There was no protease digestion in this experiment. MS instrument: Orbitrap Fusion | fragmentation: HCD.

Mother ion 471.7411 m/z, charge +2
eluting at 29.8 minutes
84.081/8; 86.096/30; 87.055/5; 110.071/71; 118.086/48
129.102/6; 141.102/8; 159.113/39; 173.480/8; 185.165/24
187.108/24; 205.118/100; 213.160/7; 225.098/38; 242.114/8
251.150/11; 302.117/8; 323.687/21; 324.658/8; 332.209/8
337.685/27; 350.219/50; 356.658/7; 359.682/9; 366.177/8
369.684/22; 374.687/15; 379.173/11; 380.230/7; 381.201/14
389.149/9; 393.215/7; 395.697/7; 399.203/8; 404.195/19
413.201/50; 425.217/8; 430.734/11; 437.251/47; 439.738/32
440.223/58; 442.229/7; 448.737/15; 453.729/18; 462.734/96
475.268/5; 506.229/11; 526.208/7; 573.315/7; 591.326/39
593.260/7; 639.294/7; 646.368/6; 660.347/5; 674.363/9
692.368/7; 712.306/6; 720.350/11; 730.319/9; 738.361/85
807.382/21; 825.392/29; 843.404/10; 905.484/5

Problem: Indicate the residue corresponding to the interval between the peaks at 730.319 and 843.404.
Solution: A difference of 113.085 is observed; it matches leucine or isoleucine (L/I), residue mass 113.084.

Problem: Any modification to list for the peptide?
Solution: Yes. Modification(s): oxidation on M7.

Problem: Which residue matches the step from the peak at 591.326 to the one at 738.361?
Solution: The gap comes to 147.035. The residue that fits is methionine (M) with oxidation, residue mass 147.035.

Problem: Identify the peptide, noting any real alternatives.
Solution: VLHSPGM(ox)SV - confident, 99%

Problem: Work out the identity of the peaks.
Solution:
| m/z | ion |
|---|---|
| 86.096 | imm L/I |
| 110.071 | imm H |
| 118.086 | y1 |
| 185.165 | a2 |
| 187.108 | y2-18 |
| 205.118 | y2 |
| 213.160 | b2 |
| 225.098 | int HS |
| 242.114 | int SPG |
| 251.150 | int LH |
| 302.117 | int PGM(ox) |
| 332.209 | b3-18 |
| 350.219 | b3 |
| 356.658 | y7-18^2 |
| 369.684 | b7^2 |
| 379.173 | int HSPG |
| 389.149 | int SPGM(ox) |
| 404.195 | b8-18^2 |
| 413.201 | b8^2 |
| 437.251 | b4 |
| 439.738 | prec-64^2 |
| 442.229 | y5-64 |
| 462.734 | prec-18^2 |
| 506.229 | y5 |
| 573.315 | b6-18 |
| 591.326 | b6 |
| 593.260 | y6 |
| 674.363 | b7-64 |
| 712.306 | y7-18 |
| 720.350 | b7-18 |
| 730.319 | y7 |
| 738.361 | b7 |
| 807.382 | b8-18 |
| 825.392 | b8 |
| 843.404 | y8 |

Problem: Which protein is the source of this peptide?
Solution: Nucleoporin Nup37 (NUP37, Q8NFH4), residues 163 to 171.